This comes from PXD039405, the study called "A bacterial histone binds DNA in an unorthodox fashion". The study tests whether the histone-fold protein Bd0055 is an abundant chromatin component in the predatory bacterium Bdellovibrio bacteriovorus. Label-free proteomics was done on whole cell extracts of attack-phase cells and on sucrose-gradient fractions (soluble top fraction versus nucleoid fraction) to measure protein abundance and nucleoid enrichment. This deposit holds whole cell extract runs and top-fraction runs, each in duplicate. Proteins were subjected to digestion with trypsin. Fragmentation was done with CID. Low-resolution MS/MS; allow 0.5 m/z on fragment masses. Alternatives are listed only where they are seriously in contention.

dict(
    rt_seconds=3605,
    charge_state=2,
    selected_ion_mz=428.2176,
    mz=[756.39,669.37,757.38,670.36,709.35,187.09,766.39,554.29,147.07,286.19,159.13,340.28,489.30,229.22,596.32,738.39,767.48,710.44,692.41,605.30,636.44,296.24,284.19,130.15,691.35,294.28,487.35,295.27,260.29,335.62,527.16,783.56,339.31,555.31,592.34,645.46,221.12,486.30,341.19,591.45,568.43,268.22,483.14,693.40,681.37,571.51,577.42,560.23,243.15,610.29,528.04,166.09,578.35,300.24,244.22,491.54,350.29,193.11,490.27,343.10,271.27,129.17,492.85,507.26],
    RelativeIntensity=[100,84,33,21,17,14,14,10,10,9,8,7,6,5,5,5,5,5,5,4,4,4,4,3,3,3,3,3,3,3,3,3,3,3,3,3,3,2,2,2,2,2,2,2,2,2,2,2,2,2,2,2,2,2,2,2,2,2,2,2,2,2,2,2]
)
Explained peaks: 129.17: y1-H2O+, 130.15: y1-NH3+, 147.07: y1+, 159.13: a2+, 187.09: b2+, 243.15: y2-NH3+, 260.29: y2+, 284.19: b3-H2O+, 554.29: y4+, 555.31: y4+ 13C, 596.32: b5+, 669.37: y5+, 670.36: y5+ 13C, 681.37: a6+, 691.35: b6-H2O+, 709.35: b6+, 710.44: b6+ 13C, 738.39: y6-H2O+, 756.39: y6+, 757.38: y6+ 13C
Sequences that fit:
1. VSDM(ox)FLK [99%]
PTMs: oxidation on M4
Calculated monoisotopic mass: 854.4208 Da
Error: -0.2 ppm
Intensity explained: 70%
Bond coverage: 5 of 6
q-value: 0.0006
Order not fixed by the main ion series: M4-F5